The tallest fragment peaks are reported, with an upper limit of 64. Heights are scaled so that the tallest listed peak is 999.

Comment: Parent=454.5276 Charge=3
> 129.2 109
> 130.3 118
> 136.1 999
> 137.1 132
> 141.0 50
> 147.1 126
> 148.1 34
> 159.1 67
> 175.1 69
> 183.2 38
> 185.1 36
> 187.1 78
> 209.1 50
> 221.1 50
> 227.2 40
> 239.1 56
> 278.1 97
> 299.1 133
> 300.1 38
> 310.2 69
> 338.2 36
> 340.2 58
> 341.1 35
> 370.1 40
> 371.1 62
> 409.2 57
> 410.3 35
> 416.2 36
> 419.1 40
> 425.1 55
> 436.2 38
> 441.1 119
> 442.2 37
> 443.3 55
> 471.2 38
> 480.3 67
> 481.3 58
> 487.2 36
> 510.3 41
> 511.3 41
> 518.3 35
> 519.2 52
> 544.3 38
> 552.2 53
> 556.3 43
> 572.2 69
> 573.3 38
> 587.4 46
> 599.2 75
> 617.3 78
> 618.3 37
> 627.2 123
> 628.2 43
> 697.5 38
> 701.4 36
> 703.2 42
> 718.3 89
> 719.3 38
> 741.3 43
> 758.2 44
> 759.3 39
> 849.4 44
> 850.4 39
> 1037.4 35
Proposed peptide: YYGEMTHAMMK (prob. 0.99)
Modified residues: none | Calculated monoisotopic mass: 1360.5614 Da | Matched intensity: 42% | Bonds covered: 8 of 10 | Protein: phosphoribulokinase (Tery_3654, Q10YF7) | Residues: 283-293 | Precursor neutral mass: 1360.561 Da | Stretches of unproven order: G3-E4
Peaks accounted for: 147.1 (y1) | 278.1 (y2) | 409.2 (y3) | 480.3 (y4) | 617.3 (y5) | 718.3 (y6) | 849.4 (y7) | 518.3 (y9^2+) | 129.2 (y1-H2O) | 299.1 (a2) | 136.1 (imm(Y)) | 618.3 (y5 M+1) | 719.3 (y6 M+1)

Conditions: Sample organism: Trichodesmium erythraeum IMS101. Experimental condition: strain: IMS101. Protein digestion was performed with trypsin. These spectra were measured on Orbitrap Fusion. Fragment tolerance: 0.5 m/z.